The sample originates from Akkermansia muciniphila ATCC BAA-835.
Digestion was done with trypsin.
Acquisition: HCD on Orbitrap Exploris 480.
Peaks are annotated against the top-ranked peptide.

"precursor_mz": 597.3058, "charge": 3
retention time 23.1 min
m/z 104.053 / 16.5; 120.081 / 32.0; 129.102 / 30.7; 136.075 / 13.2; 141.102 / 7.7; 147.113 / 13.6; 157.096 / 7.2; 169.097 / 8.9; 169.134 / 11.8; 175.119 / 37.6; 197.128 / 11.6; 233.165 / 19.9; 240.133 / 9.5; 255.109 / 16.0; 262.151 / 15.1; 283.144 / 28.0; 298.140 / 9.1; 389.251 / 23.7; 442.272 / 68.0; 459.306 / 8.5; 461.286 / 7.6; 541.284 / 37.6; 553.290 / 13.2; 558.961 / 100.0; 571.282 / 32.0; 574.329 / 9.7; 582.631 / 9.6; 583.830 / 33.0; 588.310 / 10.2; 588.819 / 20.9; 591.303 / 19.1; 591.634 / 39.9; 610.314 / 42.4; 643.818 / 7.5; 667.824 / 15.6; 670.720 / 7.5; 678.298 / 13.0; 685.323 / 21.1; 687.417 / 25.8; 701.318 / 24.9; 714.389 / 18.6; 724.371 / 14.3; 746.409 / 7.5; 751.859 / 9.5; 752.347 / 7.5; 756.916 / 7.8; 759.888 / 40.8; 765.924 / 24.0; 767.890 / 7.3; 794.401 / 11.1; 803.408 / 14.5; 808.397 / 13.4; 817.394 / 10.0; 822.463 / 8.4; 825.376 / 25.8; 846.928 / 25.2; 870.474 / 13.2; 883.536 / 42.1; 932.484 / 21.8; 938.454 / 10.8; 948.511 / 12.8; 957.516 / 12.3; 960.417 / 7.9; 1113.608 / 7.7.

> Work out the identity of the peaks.
y15+++	558.961
y11++	610.314
y14++	759.888
parent-NH3+++	591.634
y1	175.119
b5	571.282
b13++	701.318
y3	389.251
b6	685.323
parent-H2O+++	591.303
y6-NH3	714.389
imm(M)	104.053
b2-NH3	255.109
y12++	667.824
y13++	724.371
b15++	808.397
y10++	553.290
y8-NH3	870.474
y9-NH3	957.516
b14++	751.859
b9	960.417
b12++	643.818

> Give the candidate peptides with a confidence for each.
DRALDNMSGVARDTLR
Match confidence: almost certain
Likely co-fragmented peptide: FYPVIDGKVR/2 at m/z 597.34, with y4 459.306, y5 574.329, y6 687.417, y8 883.536